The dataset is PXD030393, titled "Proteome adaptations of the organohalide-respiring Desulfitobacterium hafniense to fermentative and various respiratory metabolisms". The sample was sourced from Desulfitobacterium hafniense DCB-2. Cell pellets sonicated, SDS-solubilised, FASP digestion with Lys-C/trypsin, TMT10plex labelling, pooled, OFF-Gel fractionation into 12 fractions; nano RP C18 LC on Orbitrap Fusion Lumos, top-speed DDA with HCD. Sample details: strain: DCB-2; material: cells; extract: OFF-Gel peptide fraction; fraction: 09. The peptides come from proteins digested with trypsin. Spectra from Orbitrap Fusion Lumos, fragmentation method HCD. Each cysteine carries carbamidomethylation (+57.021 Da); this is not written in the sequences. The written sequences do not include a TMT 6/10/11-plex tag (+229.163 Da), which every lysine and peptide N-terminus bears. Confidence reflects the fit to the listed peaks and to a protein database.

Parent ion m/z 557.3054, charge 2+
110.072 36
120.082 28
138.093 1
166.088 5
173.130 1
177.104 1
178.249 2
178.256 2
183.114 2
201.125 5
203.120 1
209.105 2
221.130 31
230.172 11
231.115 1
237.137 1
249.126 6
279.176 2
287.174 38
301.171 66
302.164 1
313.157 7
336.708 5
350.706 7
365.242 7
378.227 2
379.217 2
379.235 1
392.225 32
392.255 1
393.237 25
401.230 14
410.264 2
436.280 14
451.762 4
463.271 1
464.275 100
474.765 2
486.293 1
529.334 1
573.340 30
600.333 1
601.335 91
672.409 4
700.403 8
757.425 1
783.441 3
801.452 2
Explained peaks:
mz,ion
166.088,y1
313.157,y2
393.237,b1
464.275,b2
601.335,b3
700.403,b4
350.706,b4 2+
801.452,b5
401.230,b5 2+
474.765,b6 2+
783.441,b5-H2O
392.225,b5-H2O 2+
365.242,a1
436.280,a2
573.340,a3
672.409,a4
173.130,int. VT-CO
183.114,int. VT-H2O
201.125,int. VT
209.105,int. AH
221.130,int. TF-CO
231.115,int. TF-H2O
237.137,int. HV
249.126,int. TF
110.072,imm(H)
120.082,imm(F)
230.172,whole tag
Sequence: YAHVTFF
Match probability: 0.98
PTMs: only the fixed ones
Formula: C53[13C]4H77N10[15N]O12
Precursor error: +9.4 ppm
Explained intensity: 77%
Bond coverage: 6 of 6
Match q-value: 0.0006
Protein's organism: Desulfitobacterium hafniense
Termini: one end was not made by the enzyme
Residues the ladder does not order: none